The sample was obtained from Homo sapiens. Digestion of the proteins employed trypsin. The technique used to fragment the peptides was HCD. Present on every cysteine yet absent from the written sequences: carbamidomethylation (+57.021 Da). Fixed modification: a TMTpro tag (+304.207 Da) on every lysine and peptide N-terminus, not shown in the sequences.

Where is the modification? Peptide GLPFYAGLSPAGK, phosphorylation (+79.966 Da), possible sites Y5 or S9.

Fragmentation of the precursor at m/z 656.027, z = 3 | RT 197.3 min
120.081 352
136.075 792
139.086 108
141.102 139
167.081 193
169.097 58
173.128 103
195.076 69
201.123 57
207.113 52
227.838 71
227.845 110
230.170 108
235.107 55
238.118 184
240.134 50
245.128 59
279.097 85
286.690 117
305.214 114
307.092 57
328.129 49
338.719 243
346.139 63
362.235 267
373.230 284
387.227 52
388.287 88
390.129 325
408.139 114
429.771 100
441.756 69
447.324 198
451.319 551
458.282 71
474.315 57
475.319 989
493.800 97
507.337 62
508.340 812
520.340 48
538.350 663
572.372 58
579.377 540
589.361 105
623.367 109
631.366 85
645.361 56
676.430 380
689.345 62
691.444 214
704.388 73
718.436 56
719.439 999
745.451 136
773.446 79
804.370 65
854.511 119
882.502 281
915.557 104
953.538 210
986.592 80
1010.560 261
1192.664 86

The residue carrying it is S9: GLPFYAGLS[Phospho]PAGK. Agreement with b_5 at 882.502, b_6 at 953.538 and b_7 at 1010.560 is found for S9 but not for Y5.

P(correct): 0.99
Labelled peaks:
451.319	y_1
508.340	y_2
579.377	y_3
676.430	y_4
338.719	y_4 2+
362.235	b_1
475.319	b_2
572.372	b_3
719.439	b_4
882.502	b_5
953.538	b_6
1010.560	b_7
745.451	y_5-H3PO4
373.230	y_5-H3PO4 2+
429.771	y_6-H3PO4 2+
915.557	y_7-H3PO4
458.282	y_7-H3PO4 2+
986.592	y_8-H3PO4
493.800	y_8-H3PO4 2+
689.345	y_10-NH3 2+
1192.664	b_9-H3PO4
447.324	a_2
691.444	a_4
854.511	a_5
623.367	parent-H3PO4 3+
141.102	int PA-CO
169.097	int PA
207.113	int YA-CO
235.107	int YA
245.128	int PF
120.081	F immonium
136.075	Y immonium
305.214	intact tag